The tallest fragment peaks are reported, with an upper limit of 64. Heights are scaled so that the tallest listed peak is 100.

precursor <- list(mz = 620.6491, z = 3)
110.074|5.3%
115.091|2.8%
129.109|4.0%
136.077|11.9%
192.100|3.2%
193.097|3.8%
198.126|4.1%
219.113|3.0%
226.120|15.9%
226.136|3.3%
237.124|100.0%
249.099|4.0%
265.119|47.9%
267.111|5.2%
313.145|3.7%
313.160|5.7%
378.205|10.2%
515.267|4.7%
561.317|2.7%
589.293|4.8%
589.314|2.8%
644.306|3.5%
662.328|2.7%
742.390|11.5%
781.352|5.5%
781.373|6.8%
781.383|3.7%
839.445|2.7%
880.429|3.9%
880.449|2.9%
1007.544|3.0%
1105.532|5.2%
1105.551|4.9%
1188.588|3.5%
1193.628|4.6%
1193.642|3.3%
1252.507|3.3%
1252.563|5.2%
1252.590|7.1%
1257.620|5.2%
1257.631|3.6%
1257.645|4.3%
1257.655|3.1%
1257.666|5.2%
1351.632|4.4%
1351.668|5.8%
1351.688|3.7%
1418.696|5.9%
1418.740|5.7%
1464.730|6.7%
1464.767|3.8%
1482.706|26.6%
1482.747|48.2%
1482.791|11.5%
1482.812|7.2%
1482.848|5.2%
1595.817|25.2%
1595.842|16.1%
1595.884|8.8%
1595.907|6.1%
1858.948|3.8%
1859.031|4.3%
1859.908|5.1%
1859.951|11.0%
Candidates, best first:
- TYLPQSYLIHEHM(+15.99)VI (high, 98%)
Formula: C86H130N20O24S
Theoretical neutral mass: 1858.9288 Da
Explained intensity: 58%
Cleavages seen: 8 of 14
From protein: Integral membrane protein 2B (ITM2B, Q9Y287)
Residues: 191-205
Order taken from the database: T1-Y2, P4-Q5, S6-Y7, M13-I15
Fragment annotation: 237.124 is a2, 1482.747 is b12, 265.119 is b2, 1595.817 is y13, 226.120 is internal PQ, 136.077 is Y immonium, 1859.951 is precursor, 378.205 is b3, 781.373 is y6, 1464.730 is b12-H2O, 1418.740 is y12-CH4SO, 110.074 is H immonium, 267.111 is internal HE, 589.293 is internal PQSYL, 515.267 is y4, 198.126 is internal PQ-CO, 249.099 is internal HE-H2O, 1257.631 is y10, 644.306 is y5, 1193.642 is y10-CH4SO, 1007.544 is y8

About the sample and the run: Sample: Homo sapiens. Recorded for this sample: run type: fraction series; strain: IHW09072; material: HLA-homozygous B lymphoblastoid cells; medium: RPMI with 15% fetal bovine serum and sodium pyruvate; extract: HLA-DQ-bound peptides (SPVL3 antibody affinity eluate); fraction: RP-HPLC fraction 24. No protease was added before measurement. Instrument: TripleTOF 5600.